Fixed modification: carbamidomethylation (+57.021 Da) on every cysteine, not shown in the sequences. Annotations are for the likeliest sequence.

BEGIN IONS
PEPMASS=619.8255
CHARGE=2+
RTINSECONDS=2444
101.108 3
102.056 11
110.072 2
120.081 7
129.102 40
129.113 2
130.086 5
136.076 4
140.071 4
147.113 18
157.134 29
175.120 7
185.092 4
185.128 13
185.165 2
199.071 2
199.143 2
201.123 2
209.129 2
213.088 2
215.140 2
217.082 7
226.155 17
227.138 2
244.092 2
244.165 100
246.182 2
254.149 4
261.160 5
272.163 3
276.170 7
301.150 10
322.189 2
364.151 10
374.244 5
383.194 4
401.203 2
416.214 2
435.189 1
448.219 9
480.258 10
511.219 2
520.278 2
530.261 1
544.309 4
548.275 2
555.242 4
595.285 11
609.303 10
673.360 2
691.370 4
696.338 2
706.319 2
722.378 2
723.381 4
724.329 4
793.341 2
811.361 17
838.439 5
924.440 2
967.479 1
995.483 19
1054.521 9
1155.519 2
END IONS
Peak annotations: 244.165 [y2] | 129.102 [y1-H2O] | 157.134 [a2] | 995.483 [b9] | 147.113 [y1] | 226.155 [y2-H2O] | 185.128 [b2] | 102.056 [imm(E)] | 480.258 [internal FFKG] | 301.150 [internal KGD] | 364.151 [internal SEF] | 1054.521 [y9] | 448.219 [internal FKGD] | 217.082 [internal SE] | 120.081 [imm(F)] | 276.170 [internal FK] | 130.086 [y1-NH3] | 838.439 [y7] | 544.309 [y5] | 254.149 [b3-H2O] | 383.194 [b4-H2O] | 185.092 [internal DP-CO] | 101.108 [imm(K)] | 272.163 [b3] | 401.203 [b4] | 201.123 [internal LS] | 199.071 [internal SE-H2O] | 213.088 [internal DP] | 227.138 [y2-NH3] | 548.275 [b5] | 511.219 [internal SEFF] | 520.278 [a5] | 416.214 [y4] | 673.360 [y6-H2O] | 530.261 [b5-H2O] | 967.479 [y8]
Sequence: ALSEFFKGDPK
Assignment confidence: 99%
Molecular formula: C58H87N13O17
Theoretical neutral mass: 1237.6343 Da
From protein: Isoform 8 of Filamin-B (FLNB, O75369-8)
Residues: 1478-1488
Organism: Homo sapiens
Neutral mass: 1237.636 Da
Residues whose order the peaks leave open: A1-L2, G8-D9

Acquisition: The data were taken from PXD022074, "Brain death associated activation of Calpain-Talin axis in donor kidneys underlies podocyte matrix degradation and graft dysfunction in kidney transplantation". The sample under study is from Homo sapiens. Sample conditions: run type: fraction series; material: kidney cortex biopsy, pooled; fraction: gel slice 04. Protease used: trypsin. Spectrometer: Q Exactive HF.